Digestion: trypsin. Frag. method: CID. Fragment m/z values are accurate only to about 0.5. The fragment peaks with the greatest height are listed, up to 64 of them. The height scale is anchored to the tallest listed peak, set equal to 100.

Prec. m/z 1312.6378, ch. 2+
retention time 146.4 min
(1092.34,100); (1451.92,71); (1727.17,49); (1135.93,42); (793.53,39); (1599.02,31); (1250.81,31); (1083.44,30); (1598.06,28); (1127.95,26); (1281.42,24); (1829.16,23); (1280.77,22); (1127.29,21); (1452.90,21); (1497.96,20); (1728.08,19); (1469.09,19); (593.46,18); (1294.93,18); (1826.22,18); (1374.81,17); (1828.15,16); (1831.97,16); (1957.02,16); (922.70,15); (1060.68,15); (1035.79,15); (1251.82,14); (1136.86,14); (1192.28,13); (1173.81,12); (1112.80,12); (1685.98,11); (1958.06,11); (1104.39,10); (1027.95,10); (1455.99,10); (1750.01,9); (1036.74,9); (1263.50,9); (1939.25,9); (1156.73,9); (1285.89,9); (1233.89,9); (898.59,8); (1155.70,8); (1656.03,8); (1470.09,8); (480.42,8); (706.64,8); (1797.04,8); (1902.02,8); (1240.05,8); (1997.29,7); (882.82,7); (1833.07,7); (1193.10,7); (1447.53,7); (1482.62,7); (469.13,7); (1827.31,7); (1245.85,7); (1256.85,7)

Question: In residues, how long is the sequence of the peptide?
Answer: Its length is 23 residues.

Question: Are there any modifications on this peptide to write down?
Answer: Yes, it bears oxidation on M11.

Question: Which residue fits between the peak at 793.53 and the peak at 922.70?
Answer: Between the peaks lies a gap of 129.17, matching glutamate (E), for which the residue mass is 129.04.

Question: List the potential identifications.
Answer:
1. LQISPEETEEM[+15.9949]ANTLESILDFAK (prob. 99%)

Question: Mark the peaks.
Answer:
m/z 480.42: y4
m/z 593.46: y5
m/z 706.64: y6
m/z 793.53: y7
m/z 922.70: y8
m/z 1035.79: y9
m/z 1250.81: y11
m/z 1469.09: y13
m/z 1598.06: y14
m/z 1727.17: y15
m/z 1828.15: y16
m/z 1957.02: y17
m/z 1092.34: y19++
m/z 1135.93: y20++
m/z 1192.28: y21++
m/z 898.59: b8
m/z 1156.73: b10
m/z 1374.81: b12
m/z 1831.97: b16
m/z 1233.89: y11-NH3
m/z 1451.92: y13-NH3
m/z 1083.44: y19-H2O++
m/z 1685.98: b15-NH3
m/z 1902.02: b17-NH3
m/z 1036.74: y9 13C
m/z 1251.82: y11 13C
m/z 1452.90: y13-NH3 13C
m/z 1470.09: y13 13C
m/z 1599.02: y14 13C
m/z 1728.08: y15 13C
m/z 1829.16: y16 13C
m/z 1833.07: b16 13C
m/z 1958.06: y17 13C